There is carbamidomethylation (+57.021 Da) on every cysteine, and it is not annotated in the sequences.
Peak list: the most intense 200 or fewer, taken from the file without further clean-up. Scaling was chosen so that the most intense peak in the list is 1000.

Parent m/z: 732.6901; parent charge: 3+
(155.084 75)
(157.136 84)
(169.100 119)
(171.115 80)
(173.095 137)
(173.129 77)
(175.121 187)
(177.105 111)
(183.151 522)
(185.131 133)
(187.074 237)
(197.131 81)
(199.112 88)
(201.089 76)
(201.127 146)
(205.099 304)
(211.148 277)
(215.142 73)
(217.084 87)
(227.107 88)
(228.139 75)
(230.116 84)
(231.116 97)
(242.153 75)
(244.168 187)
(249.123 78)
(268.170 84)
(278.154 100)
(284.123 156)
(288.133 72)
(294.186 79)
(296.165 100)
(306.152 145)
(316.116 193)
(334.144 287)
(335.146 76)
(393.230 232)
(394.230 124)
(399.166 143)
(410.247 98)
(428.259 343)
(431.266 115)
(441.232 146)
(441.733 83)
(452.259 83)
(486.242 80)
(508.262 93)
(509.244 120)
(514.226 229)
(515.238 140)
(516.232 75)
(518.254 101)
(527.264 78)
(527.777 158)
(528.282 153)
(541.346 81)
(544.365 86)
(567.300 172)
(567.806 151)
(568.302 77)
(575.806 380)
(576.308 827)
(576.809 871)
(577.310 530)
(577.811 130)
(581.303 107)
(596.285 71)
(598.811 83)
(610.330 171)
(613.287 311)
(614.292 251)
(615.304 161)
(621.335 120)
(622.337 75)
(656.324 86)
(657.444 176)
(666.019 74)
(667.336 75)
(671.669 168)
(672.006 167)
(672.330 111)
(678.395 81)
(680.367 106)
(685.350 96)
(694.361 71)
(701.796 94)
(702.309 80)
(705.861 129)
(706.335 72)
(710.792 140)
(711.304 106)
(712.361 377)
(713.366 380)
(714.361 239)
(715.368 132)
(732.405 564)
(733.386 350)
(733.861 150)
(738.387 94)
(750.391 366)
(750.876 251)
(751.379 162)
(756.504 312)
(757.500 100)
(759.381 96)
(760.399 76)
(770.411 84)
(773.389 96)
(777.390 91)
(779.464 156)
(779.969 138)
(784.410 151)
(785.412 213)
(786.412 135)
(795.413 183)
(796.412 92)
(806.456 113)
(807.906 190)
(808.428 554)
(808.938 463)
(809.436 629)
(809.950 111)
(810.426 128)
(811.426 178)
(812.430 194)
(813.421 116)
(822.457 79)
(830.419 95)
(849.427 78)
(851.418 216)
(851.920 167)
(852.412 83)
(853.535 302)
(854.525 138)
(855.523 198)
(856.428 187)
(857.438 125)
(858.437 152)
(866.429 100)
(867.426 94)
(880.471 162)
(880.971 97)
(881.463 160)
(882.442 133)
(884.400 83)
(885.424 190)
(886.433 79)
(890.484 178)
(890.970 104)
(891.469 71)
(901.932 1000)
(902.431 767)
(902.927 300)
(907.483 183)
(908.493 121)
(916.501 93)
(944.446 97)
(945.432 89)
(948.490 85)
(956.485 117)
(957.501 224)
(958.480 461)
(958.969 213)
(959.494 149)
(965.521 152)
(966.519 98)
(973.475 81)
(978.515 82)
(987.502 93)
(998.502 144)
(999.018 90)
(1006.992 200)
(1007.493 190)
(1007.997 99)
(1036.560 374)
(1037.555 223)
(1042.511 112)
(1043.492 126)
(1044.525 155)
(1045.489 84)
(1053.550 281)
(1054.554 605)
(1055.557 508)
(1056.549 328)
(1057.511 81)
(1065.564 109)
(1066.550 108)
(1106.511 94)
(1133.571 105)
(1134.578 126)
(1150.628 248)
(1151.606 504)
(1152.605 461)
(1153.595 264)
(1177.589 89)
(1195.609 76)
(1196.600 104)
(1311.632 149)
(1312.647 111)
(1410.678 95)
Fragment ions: 244.168 y(2) +PK, 428.259 y(4) +PS, 541.346 y(5) +I, 678.395 y(6) +H, 806.456 y(7) +Q, 1065.564 y(9) +CV, 1196.600 y(10) +M, 598.811 y(10)(2+), 1311.632 y(11) +D, 656.324 y(11)(2+), 705.861 y(12)(2+) +V, 807.906 y(14)(2+) +GF, 205.099 b(2) +FG, 334.144 b(3) +E, 885.424 b(8), 410.247 y(4)-H2O, 849.427 y(15)-H2O(2+), 177.105 a(2), 306.152 a(3), 335.146 b(3) iso1, 886.433 b(8) iso1
Possible peptides:
#1 FGEFTGFVDMCVQHIPSPK, probability 90%
Modified residues: only the fixed ones | Share of listed intensity explained: 9% | Cleavages seen: 12 of 18 | Precursor neutral mass: 2195.048 Da | Peptide ends: one end was not made by the enzyme

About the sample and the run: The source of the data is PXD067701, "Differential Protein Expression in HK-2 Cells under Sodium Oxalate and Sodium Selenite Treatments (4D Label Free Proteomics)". Material from Homo sapiens was analysed. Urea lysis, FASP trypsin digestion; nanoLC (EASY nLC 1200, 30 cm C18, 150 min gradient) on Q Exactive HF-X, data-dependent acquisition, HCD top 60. Conditions of this sample: strain: HK-2; material: cells; treatment: sodium oxalate. The digesting enzyme was trypsin. Fragmentation used: HCD.